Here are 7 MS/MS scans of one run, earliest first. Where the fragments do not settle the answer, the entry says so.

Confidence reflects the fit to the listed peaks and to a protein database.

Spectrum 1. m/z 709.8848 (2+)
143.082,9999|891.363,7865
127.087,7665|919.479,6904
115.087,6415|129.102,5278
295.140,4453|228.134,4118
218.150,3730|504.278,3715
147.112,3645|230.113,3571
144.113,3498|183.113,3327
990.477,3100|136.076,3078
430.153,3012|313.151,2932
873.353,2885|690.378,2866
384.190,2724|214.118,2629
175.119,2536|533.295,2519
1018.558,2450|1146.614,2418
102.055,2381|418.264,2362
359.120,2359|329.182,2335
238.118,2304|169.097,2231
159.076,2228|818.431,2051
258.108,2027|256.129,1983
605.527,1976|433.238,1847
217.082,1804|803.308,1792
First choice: K(+43.01)TGAVTQSVANTAK
Reliability: favoured
Alternatives: (+43.01)-KTGAVTQSVANTAK - outside chance
These differ only in where the modification sits.
Fragment assignments, assuming the first:
* 919.479 = y9
* 129.102 = y1-H2O
* 228.134 = internal GAV
* 218.150 = y2
* 504.278 = y5
* 147.112 = y1
* 230.113 = internal TGA
* 144.113 = a1
* 313.151 = b3-NH3
* 690.378 = y7
* 384.190 = b4-NH3
* 1018.558 = y10
* 1146.614 = y12
* 329.182 = internal VTQ
* 818.431 = y8
* 256.129 = b2-NH3
* 433.238 = y4

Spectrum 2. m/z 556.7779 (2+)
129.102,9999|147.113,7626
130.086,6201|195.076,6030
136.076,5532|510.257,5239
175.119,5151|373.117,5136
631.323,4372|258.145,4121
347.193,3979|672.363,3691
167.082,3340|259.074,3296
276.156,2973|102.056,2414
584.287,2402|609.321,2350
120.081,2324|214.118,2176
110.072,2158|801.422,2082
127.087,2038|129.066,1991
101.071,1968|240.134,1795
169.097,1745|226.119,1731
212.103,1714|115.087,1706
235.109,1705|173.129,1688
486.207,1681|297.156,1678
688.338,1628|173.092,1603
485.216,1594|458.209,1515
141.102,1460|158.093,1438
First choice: QM(+15.99)NLVYAEK with an M+1 precursor
Reliability: secure
Modified residues: oxidation on M2
Molecular formula: C48H78N12O16S
Theoretical neutral mass: 1110.5379 Da
Stretches of unproven order: Q1-L4
Fragment assignments:
* 129.102 = y1-H2O
* 147.113 = y1
* 130.086 = y1-NH3
* 136.076 = Y immonium
* 510.257 = y4
* 373.117 = b3-NH3
* 258.145 = y2-H2O
* 347.193 = y3
* 259.074 = b2-NH3
* 276.156 = y2
* 102.056 = E immonium
* 584.287 = b5-H2O
* 609.321 = y5
* 101.071 = a1
* 212.103 = b2-CH4SO
* 235.109 = internal YA
* 486.207 = b4-NH3
* 485.216 = b4-H2O

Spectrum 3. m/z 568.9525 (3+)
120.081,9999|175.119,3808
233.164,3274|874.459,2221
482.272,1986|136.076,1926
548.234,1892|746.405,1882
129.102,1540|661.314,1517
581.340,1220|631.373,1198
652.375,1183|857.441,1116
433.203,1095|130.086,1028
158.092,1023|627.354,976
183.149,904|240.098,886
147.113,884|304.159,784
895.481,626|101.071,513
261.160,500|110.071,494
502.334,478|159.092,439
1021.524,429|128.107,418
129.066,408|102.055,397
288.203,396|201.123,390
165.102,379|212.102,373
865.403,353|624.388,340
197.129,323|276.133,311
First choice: RPLDVAADGFLDEER with an M+2 precursor
Reliability: secure
Modified residues: none
Molecular formula: C73H115N21O26
Theoretical neutral mass: 1701.8322 Da
Stretches of unproven order: R1-D4, A7-D8, G9-F10
Fragment assignments:
* 120.081 = F immonium
* 175.119 = y1
* 233.164 = internal FL-CO
* 482.272 = b4
* 548.234 = y4
* 661.314 = y5
* 581.340 = b5
* 652.375 = b6
* 433.203 = y3
* 158.092 = y1-NH3
* 304.159 = y2
* 261.160 = internal FL
* 102.055 = E immonium
* 865.403 = y7

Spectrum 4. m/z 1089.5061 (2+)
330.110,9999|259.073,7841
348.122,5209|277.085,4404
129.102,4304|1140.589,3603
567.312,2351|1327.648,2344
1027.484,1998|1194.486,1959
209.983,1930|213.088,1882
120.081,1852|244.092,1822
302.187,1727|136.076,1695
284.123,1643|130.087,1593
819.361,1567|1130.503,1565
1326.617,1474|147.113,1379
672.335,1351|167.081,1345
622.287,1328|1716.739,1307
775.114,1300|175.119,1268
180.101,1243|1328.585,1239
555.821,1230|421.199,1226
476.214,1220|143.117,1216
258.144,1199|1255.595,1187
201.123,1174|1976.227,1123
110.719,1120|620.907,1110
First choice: EM(+15.99)ALNEFADLTETEYKEK with an M+1 precursor
Reliability: probable
Modified residues: oxidation on M2
Molecular formula: C94H145N21O36S
Theoretical neutral mass: 2175.9882 Da
Stretches of unproven order: E1-M2, L4-F7, T11-E14, Y15-E17
Fragment assignments:
* 330.110 = b3-H2O
* 259.073 = b2-H2O
* 348.122 = b3
* 277.085 = b2
* 129.102 = y1-H2O
* 1140.589 = y9
* 567.312 = y4
* 1027.484 = y8
* 213.088 = b2-CH4SO
* 120.081 = F immonium
* 244.092 = internal NE
* 136.076 = Y immonium
* 284.123 = b3-CH4SO
* 130.087 = y1-NH3
* 1326.617 = y11
* 147.113 = y1
* 258.144 = y2-H2O
* 1255.595 = y10

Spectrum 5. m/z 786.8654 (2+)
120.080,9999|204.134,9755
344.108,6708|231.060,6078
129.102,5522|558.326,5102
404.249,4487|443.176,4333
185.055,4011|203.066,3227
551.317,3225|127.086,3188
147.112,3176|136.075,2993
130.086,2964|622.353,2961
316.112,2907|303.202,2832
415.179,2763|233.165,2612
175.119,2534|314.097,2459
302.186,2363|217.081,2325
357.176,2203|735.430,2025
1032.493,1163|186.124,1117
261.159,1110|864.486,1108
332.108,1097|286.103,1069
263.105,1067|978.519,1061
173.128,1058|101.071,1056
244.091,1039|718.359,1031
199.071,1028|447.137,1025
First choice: DDTDFNELAFTVGK with an M+1 precursor
Reliability: secure
Modified residues: none
Molecular formula: C69H102N16O26
Theoretical neutral mass: 1570.7151 Da
Stretches of unproven order: none
Fragment assignments:
* 120.080 = F immonium
* 204.134 = y2
* 231.060 = b2
* 129.102 = y1-H2O
* 404.249 = y4
* 203.066 = a2
* 551.317 = y5
* 147.112 = y1
* 130.086 = y1-NH3
* 622.353 = y6
* 303.202 = y3
* 314.097 = b3-H2O
* 217.081 = internal DT
* 357.176 = internal NEL
* 735.430 = y7
* 186.124 = y2-H2O
* 864.486 = y8
* 332.108 = b3
* 978.519 = y9
* 244.091 = internal NE
* 199.071 = internal DT-H2O
* 447.137 = b4

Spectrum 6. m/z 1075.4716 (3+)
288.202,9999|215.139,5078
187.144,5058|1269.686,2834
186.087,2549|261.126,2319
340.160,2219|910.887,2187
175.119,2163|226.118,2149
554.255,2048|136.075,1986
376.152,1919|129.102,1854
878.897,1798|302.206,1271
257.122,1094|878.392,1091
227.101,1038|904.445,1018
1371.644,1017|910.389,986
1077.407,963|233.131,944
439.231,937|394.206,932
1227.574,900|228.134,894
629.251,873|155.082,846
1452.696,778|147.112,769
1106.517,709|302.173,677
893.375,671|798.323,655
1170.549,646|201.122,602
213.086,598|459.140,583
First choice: TLLPGANVDEDYDPEETEEHAM(+15.99)EFADLR with an M+2 precursor
Reliability: uncertain
Alternatives: TLLPGAN(+0.98)VDEDYDPEETEEHAM(+15.99)EFADLR with an M+1 precursor - outside chance
Either deamidation, or the instrument picked a heavier isotope.
Fragment assignments, assuming the first:
* 288.202 = y2
* 215.139 = b2
* 187.144 = a2
* 340.160 = internal PGAN
* 910.887 = y15^2+ iso1
* 175.119 = y1
* 226.118 = internal PGA
* 554.255 = internal PGANVD
* 136.075 = Y immonium
* 376.152 = internal YDP
* 878.897 = y15-CH4SO^2+ iso1
* 878.392 = y15-CH4SO^2+
* 910.389 = y15^2+
* 439.231 = internal PGANV
* 1170.549 = y10-CH4SO

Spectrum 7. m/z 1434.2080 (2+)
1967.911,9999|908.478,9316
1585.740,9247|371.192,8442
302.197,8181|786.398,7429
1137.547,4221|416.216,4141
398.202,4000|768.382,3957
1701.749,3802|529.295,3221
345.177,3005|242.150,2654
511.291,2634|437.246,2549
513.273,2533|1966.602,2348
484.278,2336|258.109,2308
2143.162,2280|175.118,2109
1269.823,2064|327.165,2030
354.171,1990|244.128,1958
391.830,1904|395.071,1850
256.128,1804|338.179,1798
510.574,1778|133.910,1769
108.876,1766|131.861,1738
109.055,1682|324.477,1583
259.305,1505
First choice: ATTAALQEIPAVN(+0.98)GYIDNDTQEIVYR with an M+1 precursor
Reliability: probable
Modified residues: deamidation on N13
Molecular formula: C125H196N32O45
Theoretical neutral mass: 2865.4032 Da
Stretches of unproven order: A1-A4, Q7-E8, P10-N13, G14-D17, N18-D19, T20-I23
Fragment assignments:
* 1967.911 = y17
* 908.478 = y7
* 1585.740 = y13
* 371.192 = internal LQE
* 786.398 = b8
* 1137.547 = y9
* 416.216 = b5
* 398.202 = b5-H2O
* 768.382 = b8-H2O
* 529.295 = b6
* 345.177 = b4
* 242.150 = internal LQ
* 511.291 = b6-H2O
* 437.246 = y3
* 258.109 = internal QE
* 175.118 = y1
* 327.165 = b4-H2O
* 244.128 = internal TAA
* 256.128 = b3-H2O
* 338.179 = y2

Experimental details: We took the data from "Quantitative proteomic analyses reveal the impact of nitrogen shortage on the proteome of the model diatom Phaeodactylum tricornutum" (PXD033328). The specimen is from Phaeodactylum tricornutum. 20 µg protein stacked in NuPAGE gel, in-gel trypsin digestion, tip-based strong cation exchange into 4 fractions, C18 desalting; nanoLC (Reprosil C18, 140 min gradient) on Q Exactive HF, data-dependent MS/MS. Recorded for this sample: strain: Pt1 CCMP2561; material: cells; time: 7 days. Enzyme used for proteolysis: trypsin. Mass spectrometer Q Exactive HF, fragmentation HCD.